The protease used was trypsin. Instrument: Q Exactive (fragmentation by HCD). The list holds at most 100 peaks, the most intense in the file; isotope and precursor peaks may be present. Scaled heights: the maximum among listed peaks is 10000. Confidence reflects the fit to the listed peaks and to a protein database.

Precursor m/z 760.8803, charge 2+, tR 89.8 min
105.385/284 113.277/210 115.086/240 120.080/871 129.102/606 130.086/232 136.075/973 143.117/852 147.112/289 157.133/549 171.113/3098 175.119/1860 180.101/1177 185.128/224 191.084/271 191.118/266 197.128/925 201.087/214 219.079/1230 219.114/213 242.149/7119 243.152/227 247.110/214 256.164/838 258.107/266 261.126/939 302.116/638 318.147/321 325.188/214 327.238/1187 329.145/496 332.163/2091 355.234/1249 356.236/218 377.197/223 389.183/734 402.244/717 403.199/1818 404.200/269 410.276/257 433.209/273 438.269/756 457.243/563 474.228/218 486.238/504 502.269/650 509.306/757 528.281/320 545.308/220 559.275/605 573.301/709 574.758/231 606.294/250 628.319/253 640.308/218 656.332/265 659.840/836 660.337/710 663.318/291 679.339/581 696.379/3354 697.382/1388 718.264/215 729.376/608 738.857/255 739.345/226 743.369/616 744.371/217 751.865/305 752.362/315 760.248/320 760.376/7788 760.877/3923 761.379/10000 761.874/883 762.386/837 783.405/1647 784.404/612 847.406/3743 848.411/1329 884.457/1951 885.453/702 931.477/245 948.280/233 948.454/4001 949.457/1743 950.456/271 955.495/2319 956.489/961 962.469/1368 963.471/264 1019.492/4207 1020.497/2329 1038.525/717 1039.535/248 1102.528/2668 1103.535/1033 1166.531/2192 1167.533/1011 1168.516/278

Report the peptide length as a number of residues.
Number of residues: 16.

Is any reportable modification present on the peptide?
The answer is yes: oxidation on M5 and oxidation on M12.

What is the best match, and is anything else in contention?
VAALM[Oxidation]ATSPGGM[Oxidation]GGLR - 99%

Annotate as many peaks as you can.
y1+ (175.119) | y4+ (402.244) | y6+ (606.294) | y7+ (663.318) | y9+ (847.406) | y10+ (948.454) | y11+ (1019.492) | y12+ (1166.531) | y13++ (640.308) | b2+ (171.113) | b3+ (242.149) | b4+ (355.234) | b5+ (502.269) | b6+ (573.301) | y8-CH4SO+ (696.379) | y9-CH4SO+ (783.405) | y10-CH4SO+ (884.457) | y11-CH4SO+ (955.495) | y12-CH4SO+ (1102.528) | y12-H2O++ (574.758) | b5-CH4SO+ (438.269) | b6-CH4SO+ (509.306) | b8-CH4SO+ (697.382) | b8-H2O+ (743.369) | a2+ (143.117) | a4+ (327.238) | a6+ (545.308) | precursor-H2O++ (751.865) | precursor-NH3++ (752.362) | precursor++ (760.877) | internal AL-CO (157.133) | internal AL (185.128) | internal M[Oxidation]A-CO (191.084) | internal M[Oxidation]A (219.079) | internal AAL (256.164) | internal LM[Oxidation] (261.126) | internal ALM[Oxidation] (332.163) | internal AALM[Oxidation] (403.199) | internal LM[Oxidation]AT (433.209) | b3+ isotope (243.152) | b4+ isotope (356.236) | internal AALM[Oxidation] isotope (404.200) | b8-H2O+ isotope (744.371) | y9-CH4SO+ isotope (784.404) | y9+ isotope (848.411) | y10-CH4SO+ isotope (885.453) | y10+ isotope (949.457) | y10+ 2nd isotope (950.456) | y11+ isotope (1020.497) | y12-CH4SO+ isotope (1103.535) | y12+ isotope (1167.533)